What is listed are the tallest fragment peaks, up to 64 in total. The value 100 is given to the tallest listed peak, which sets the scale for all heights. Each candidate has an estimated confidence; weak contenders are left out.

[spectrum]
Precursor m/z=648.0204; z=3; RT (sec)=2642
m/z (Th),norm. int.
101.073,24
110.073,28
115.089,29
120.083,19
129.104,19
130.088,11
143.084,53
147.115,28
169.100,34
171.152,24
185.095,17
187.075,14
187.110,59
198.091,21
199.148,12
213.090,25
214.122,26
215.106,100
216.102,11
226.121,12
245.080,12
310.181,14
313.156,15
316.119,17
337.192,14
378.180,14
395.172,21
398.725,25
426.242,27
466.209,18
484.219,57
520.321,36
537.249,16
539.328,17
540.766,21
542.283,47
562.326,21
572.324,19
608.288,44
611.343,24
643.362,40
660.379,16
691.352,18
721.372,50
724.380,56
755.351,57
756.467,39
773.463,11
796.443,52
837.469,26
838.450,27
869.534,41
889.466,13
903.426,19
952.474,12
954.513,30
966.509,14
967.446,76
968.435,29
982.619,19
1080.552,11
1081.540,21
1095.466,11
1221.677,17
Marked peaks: no assignments
Assignment: unidentified
Measured neutral mass: 1941.039 Da

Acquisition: Experimental condition: material: bacterial cells; medium: meat simulation medium; time: exponential growth phase. Proteolytic enzyme: trypsin. Recorded with HCD fragmentation (instrument: Q Exactive HF-X).